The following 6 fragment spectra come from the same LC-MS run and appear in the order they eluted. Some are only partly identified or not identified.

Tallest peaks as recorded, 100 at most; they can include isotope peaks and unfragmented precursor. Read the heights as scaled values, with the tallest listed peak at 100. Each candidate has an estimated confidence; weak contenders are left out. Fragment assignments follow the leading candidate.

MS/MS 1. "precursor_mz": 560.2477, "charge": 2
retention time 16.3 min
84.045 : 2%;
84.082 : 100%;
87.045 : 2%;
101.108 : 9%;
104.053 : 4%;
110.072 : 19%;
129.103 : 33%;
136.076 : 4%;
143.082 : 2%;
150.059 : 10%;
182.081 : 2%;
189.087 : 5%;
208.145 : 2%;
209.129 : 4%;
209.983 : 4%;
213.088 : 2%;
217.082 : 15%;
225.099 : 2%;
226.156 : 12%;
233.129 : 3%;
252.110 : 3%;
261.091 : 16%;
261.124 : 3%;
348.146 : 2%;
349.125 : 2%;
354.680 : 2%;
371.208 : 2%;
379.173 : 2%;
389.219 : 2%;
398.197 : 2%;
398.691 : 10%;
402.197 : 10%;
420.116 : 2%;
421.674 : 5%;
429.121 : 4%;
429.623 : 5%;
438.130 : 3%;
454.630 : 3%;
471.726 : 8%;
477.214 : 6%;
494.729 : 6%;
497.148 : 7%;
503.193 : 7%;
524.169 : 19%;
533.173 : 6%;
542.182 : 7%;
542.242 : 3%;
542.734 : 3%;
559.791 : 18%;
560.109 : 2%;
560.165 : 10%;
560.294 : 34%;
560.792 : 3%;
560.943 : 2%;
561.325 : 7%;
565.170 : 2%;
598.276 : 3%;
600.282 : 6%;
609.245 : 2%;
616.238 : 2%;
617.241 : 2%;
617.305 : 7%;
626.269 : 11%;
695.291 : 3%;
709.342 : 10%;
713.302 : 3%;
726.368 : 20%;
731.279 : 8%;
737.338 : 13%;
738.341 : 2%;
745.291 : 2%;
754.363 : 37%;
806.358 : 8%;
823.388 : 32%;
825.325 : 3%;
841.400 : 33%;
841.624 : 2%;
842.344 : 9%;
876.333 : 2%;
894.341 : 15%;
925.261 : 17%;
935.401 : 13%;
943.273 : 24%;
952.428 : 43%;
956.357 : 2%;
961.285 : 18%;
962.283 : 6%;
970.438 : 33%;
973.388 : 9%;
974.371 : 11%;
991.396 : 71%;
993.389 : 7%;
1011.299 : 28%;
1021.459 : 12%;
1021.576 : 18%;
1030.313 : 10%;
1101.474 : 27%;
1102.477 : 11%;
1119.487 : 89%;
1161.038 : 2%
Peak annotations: y1 at 150.059; y4 at 503.193; y6 at 731.279; y7 at 894.341; y8 at 991.396; b2 at 226.156; b3 at 389.219; b5 at 617.305; b6 at 754.363; b7 at 841.400; b8 at 970.438; y2-H2O at 261.091; y7-H2O at 876.333; y8-H2O at 973.388; y8-NH3 at 974.371; b2-H2O at 208.145; b2-NH3 at 209.129; b3-H2O at 371.208; b5-NH3 at 600.282; b6-NH3 at 737.338; b7-H2O at 823.388; b8-H2O at 952.428; b8-NH3++ at 477.214; a1 at 101.108; a6 at 726.368; parent at 1119.487; PYNNH internal at 626.269; PYNNHS internal at 713.302; Imm-E-H2O at 84.045; Imm-K-NH3 at 84.082; Imm-M at 104.053; Imm-H at 110.072; Imm-Y at 136.076; b6-NH3 isotope at 738.341
Possible sequences: {"KPYNNHSEM": 0.99}

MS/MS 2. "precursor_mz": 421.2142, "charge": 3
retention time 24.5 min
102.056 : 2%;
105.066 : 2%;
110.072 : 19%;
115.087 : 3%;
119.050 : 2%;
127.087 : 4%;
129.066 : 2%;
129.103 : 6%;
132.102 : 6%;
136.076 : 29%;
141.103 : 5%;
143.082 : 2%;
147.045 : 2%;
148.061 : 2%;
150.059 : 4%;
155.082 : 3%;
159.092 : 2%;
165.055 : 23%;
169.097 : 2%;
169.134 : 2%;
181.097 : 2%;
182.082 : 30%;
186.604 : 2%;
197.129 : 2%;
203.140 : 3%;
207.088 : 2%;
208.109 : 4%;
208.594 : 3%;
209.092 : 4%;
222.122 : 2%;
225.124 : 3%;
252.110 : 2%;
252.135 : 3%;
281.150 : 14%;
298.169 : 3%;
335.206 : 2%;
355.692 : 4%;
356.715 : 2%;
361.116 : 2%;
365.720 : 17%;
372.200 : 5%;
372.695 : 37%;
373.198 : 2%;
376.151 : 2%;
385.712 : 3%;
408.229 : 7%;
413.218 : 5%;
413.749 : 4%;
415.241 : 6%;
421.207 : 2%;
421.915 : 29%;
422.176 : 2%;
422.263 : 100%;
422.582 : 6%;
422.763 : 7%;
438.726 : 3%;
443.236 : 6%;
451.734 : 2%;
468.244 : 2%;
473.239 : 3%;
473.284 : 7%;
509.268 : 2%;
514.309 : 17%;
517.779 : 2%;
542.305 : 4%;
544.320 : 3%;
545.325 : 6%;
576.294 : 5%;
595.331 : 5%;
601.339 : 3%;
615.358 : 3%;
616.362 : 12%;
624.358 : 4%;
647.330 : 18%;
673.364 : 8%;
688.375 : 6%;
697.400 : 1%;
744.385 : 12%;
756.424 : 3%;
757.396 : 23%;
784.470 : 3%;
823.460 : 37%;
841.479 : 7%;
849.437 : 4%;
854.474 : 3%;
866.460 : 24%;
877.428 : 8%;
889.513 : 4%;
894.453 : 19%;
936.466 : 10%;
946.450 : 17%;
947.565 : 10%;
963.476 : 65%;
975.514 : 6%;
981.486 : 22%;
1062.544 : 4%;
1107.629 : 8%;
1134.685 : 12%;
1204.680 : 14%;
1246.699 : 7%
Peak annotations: y1 at 182.082; y2 at 281.150; b3 at 372.200; b3++ at 186.604; b4 at 443.236; b4++ at 222.122; b5 at 542.305; b7 at 757.396; b8 at 894.453; b9 at 981.486; b8-NH3 at 877.428; b8-H2O++ at 438.726; b9-H2O at 963.476; b10-H2O at 1062.544; a4 at 415.241; a5 at 514.309; a8 at 866.460; Imm-H at 110.072; Imm-Y at 136.076
Possible sequences: {"SQRAVTNHSVY": 0.99}

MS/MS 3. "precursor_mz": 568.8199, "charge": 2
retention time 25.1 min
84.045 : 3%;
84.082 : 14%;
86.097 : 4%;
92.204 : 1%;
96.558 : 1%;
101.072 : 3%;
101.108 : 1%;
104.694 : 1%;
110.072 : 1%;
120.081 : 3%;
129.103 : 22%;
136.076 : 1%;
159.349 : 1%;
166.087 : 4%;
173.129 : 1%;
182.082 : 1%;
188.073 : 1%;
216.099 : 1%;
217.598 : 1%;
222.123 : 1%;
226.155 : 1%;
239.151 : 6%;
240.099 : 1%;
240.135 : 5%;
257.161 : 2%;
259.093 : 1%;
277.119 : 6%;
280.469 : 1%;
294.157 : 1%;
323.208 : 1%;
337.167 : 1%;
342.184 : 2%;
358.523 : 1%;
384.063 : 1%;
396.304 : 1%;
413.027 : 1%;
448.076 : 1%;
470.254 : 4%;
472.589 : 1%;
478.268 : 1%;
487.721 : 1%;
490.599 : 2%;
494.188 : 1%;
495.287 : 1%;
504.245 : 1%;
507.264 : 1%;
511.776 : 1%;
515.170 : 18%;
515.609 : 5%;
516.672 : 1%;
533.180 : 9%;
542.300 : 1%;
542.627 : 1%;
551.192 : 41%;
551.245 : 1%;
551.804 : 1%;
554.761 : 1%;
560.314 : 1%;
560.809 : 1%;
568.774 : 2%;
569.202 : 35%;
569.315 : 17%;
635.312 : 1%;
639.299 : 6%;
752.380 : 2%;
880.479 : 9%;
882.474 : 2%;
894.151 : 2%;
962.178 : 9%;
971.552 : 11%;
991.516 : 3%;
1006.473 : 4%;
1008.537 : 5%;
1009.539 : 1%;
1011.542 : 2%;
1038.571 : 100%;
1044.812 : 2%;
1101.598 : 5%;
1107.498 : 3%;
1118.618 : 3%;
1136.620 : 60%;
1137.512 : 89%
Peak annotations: y1 at 166.087; y5 at 639.299; y6 at 752.380; y7 at 880.479; y8 at 1008.537; b2 at 257.161; b8 at 971.552; y2-H2O at 277.119; y8-NH3 at 991.516; b2-H2O at 239.151; b2-NH3 at 240.135; a1 at 101.108; Imm-E-H2O at 84.045; Imm-K-NH3 at 84.082; Imm-L/I at 86.097; Imm-Q at 101.072; Imm-F at 120.081; y8 isotope at 1009.539
Possible sequences: {"KQKISKEEF": 0.60, "KQLKDKTEF": 0.30}
More than one sequence is compatible with the scan.

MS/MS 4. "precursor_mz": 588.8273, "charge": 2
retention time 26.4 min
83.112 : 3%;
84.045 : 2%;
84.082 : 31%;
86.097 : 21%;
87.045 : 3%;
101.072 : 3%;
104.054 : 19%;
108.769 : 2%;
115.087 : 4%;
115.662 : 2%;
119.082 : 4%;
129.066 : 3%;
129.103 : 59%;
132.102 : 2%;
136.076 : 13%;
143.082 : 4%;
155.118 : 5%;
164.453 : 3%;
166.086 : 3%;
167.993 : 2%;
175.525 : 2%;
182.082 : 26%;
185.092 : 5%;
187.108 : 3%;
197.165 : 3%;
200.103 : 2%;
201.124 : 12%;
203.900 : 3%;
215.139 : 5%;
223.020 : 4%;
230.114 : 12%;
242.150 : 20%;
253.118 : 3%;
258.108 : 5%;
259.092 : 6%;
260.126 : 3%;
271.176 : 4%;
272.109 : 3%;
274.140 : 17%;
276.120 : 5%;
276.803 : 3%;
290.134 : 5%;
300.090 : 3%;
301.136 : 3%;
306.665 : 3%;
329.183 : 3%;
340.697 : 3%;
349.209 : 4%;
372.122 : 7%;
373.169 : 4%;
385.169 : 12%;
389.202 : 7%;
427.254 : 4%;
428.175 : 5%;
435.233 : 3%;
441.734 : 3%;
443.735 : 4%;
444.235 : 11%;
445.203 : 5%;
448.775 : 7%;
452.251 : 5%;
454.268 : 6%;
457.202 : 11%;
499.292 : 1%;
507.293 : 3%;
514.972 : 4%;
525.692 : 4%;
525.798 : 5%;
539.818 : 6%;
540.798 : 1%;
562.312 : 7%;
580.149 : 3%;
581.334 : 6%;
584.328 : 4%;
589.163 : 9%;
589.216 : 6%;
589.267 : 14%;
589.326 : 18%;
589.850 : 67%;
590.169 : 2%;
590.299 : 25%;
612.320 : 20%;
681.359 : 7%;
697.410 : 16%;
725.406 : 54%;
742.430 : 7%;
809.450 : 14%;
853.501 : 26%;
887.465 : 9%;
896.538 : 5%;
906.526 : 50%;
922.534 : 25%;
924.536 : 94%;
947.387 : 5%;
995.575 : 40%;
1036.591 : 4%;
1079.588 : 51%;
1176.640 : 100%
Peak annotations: y1 at 182.082; y2 at 253.118; y4 at 452.251; b2 at 200.103; b5 at 612.320; b5++ at 306.665; b6 at 725.406; b7 at 853.501; b7++ at 427.254; b8 at 924.536; b9 at 995.575; b8-H2O at 906.526; a5 at 584.328; a6 at 697.410; a8 at 896.538; KAA internal at 271.176; Imm-Q-NH3 at 84.045; Imm-K-NH3 at 84.082; Imm-L/I at 86.097; Imm-Q at 101.072; Imm-Y at 136.076
Possible sequences: {"AQRQQIKAAY": 0.99}

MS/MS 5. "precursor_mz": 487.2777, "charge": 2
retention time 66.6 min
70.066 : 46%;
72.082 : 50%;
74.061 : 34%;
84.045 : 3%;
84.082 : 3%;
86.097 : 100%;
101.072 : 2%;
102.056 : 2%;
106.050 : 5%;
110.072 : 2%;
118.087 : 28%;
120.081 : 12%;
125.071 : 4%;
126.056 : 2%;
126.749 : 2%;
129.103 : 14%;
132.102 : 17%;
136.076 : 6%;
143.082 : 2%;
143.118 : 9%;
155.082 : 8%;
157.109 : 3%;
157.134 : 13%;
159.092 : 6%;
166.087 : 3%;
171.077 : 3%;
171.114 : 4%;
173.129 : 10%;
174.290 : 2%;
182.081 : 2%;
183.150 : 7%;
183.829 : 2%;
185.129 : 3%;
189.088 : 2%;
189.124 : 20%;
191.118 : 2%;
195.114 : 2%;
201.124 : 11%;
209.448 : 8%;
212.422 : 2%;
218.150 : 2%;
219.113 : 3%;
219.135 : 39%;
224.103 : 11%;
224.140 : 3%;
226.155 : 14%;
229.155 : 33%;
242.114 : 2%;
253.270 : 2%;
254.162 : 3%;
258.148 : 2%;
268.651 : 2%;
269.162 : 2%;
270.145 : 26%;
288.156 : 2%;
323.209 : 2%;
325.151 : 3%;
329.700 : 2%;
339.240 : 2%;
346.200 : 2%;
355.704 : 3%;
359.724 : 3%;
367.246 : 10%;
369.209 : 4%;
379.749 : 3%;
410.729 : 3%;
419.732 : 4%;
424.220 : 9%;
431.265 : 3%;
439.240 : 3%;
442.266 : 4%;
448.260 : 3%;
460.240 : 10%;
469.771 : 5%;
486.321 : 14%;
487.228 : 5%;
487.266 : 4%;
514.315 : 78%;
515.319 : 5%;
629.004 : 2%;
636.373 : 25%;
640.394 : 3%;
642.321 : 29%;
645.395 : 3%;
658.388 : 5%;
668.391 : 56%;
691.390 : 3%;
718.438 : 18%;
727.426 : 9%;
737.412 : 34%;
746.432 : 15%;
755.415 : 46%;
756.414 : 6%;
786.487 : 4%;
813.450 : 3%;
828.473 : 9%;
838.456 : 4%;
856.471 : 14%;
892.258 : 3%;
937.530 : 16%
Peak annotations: y1 at 118.087; y2 at 219.135; y5 at 460.240; b2 at 254.162; b3 at 367.246; b4 at 514.315; b6 at 668.391; b8 at 856.471; y2-H2O at 201.124; y3-H2O at 288.156; b7-H2O at 737.412; b7-H2O++ at 369.209; b8-H2O at 838.456; b8-H2O++ at 419.732; a4 at 486.321; a6 at 640.394; a8 at 828.473; PG internal at 155.082; ST-H2O internal at 171.077; ST internal at 189.088; PGS-H2O internal at 224.103; PGS internal at 242.114; Imm-P at 70.066; Imm-V at 72.082; Imm-T at 74.061; Imm-L/I at 86.097; Imm-F at 120.081; b4 isotope at 515.319
Possible sequences: {"RPLFPGSTV": 0.99}

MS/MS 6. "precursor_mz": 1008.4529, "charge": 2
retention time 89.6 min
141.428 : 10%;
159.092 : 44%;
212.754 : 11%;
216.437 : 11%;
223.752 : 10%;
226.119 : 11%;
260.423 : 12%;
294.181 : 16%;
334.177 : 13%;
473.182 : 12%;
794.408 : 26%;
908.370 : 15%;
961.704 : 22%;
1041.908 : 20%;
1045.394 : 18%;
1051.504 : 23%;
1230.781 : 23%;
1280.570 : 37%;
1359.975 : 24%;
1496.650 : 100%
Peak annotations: y2 at 294.181; y7 at 794.408; y9 at 1051.504; y11 at 1280.570; y13 at 1496.650; b3 at 334.177; Imm-W at 159.092
Possible sequences: {"YGLWDTNDEQGLNSEFK": 0.90}

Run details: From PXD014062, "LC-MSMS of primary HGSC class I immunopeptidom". Sample source (organism): Homo sapiens. Survey of the MHC class I immunopeptidome of primary high-grade serous ovarian cancer tumors to find tumor-specific antigens, including those from non-exonic and aberrantly expressed sequences. Each tumor was analysed separately, with some tumors injected twice; there are no treatment or control groups. Tumor homogenized in CHAPS lysis buffer; MHC class I peptides immunoprecipitated with W6/32 antibody beads, dried; nano-LC C18 56-min gradient on Q Exactive HF, data-dependent top-20 MS/MS. Sample details: material: ovarian tumor tissue; clinical group: high-grade serous ovarian carcinoma; extract: MHC class I immunoprecipitated peptides (W6/32). Sample preparation did not include digestion with a protease. Spectra from Q Exactive HF.